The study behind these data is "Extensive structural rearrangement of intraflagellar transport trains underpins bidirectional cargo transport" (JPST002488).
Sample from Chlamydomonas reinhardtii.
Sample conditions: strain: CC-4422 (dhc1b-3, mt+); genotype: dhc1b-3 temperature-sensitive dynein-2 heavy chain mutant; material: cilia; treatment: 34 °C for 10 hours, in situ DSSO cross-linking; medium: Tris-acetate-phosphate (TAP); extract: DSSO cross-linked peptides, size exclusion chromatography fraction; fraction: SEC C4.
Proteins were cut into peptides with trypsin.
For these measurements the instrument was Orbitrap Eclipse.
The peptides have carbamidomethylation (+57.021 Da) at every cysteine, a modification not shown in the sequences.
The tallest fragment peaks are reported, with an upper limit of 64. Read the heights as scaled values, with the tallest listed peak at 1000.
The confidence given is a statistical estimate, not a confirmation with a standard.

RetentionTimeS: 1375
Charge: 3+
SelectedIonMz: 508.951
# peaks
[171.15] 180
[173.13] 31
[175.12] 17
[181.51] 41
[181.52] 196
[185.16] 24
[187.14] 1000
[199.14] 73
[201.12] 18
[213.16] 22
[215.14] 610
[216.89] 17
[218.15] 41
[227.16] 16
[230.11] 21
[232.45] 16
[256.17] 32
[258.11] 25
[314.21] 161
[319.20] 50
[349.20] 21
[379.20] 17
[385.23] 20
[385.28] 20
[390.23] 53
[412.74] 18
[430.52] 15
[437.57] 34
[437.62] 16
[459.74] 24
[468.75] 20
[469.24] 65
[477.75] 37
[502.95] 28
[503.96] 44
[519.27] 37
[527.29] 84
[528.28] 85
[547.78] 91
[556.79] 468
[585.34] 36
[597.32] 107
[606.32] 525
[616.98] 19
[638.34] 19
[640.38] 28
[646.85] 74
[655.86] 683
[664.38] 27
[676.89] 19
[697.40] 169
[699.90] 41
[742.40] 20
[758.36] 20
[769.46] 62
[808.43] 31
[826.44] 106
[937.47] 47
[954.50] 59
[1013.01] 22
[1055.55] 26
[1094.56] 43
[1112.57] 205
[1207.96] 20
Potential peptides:
* TLVVGTQEGLHATAK (99%)
Chemical formula: C66H113N19O22; Calculated monoisotopic mass: 1523.8308 Da; Explained intensity: 87%; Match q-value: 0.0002; Protein: GHMP kinase N-terminal domain-containing protein (CHLRE_06g291400v5, A0A2K3DQA2); Residues: 41-55; Organism: Chlamydomonas reinhardtii; Observed mass: 1523.831 Da; Order not shown by the fragments: T1-L2, A14-K15
Peak labels: 171.15: internal VV-CO; 185.16: internal LV-CO; 187.14: a2; 199.14: internal VV; 201.12: y2-NH3; 213.16: internal LV; 215.14: b2; 218.15: y2; 230.11: internal TQ; 256.17: internal VVG; 258.11: internal QE; 314.21: b3; 319.20: y3; 349.20: y7 2+; 390.23: y4; 437.57: y13 3+; 468.75: y9-H2O 2+; 469.24: y9-NH3 2+; 477.75: y9 2+; 502.95: p-H2O 3+; 519.27: y10-H2O 2+; 527.29: y5; 528.28: y10 2+; 547.78: y11-H2O 2+; 556.79: y11 2+; 597.32: y12-H2O 2+; 606.32: y12 2+; 640.38: y6; 646.85: y13-H2O 2+; 655.86: y13 2+; 697.40: y7; 808.43: y8-H2O; 826.44: y8; 937.47: y9-NH3; 954.50: y9; 1055.55: y10; 1094.56: y11-H2O; 1112.57: y11